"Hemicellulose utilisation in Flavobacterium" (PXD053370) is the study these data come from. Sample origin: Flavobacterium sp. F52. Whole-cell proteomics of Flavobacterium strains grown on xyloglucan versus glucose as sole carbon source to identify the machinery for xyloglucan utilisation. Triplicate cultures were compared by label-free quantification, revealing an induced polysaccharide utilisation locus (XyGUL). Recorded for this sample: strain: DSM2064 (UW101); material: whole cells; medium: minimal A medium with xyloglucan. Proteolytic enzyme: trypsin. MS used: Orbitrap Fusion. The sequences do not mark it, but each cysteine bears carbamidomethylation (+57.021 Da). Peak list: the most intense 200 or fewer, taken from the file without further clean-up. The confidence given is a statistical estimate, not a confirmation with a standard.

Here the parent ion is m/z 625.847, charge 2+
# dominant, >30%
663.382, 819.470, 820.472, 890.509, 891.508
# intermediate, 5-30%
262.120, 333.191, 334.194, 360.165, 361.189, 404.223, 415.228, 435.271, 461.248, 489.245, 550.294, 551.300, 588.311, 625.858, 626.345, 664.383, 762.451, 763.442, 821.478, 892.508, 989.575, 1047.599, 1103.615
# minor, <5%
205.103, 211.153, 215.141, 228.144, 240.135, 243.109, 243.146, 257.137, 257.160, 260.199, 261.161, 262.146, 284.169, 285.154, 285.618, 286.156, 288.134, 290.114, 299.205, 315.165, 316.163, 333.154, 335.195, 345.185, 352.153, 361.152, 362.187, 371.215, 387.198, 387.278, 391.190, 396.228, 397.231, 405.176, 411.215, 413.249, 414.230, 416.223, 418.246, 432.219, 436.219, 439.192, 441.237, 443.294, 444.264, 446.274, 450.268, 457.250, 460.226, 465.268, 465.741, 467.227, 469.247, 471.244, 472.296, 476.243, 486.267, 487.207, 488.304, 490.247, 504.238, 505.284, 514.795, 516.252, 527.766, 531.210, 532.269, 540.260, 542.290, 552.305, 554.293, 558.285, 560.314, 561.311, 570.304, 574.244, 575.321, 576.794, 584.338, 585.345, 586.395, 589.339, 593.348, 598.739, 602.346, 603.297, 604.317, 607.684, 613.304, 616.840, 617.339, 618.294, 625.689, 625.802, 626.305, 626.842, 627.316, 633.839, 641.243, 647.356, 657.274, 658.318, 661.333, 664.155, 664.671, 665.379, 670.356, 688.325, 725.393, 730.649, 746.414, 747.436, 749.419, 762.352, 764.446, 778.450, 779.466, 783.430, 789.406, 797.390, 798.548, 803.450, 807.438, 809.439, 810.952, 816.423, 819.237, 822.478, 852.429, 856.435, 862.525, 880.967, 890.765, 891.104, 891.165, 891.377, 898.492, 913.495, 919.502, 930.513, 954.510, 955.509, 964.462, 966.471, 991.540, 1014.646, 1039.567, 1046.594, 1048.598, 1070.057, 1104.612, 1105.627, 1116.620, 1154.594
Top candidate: FGGVAGVLDFLR
Est. probability: 99%
Formula: C59H91N15O15
Monoisotopic mass: 1249.6819 Da
Cleavages seen: 9 of 11
Measured neutral mass: 1249.679 Da
Order not fixed by the main ion series: F10-R12
Peak assignments: 261.161 (int. FL) | 262.120 (b3) | 285.154 (int. GGVA) | 333.191 (a4) | 334.194 (a4 13C) | 335.195 (a4 13C2) | 361.189 (b4) | 418.246 (y3-NH3) | 432.219 (b5) | 435.271 (y3) | 461.248 (a6) | 489.245 (b6) | 490.247 (b6 13C) | 514.795 (y10-H2O++) | 550.294 (y4) | 551.300 (y4 13C) | 552.305 (y4 13C2) | 560.314 (a7) | 570.304 (b7-H2O) | 588.311 (b7) | 616.840 (prec-H2O++) | 617.339 (prec-NH3++) | 663.382 (y5) | 664.383 (y5 13C) | 762.451 (y6) | 816.423 (b9) | 819.470 (y7) | 820.472 (y7 13C) | 821.478 (y7 13C2) | 822.478 (y7 13C3) | 890.509 (y8) | 989.575 (y9) | 1046.594 (y10) | 1103.615 (y11) | 1104.612 (y11 13C)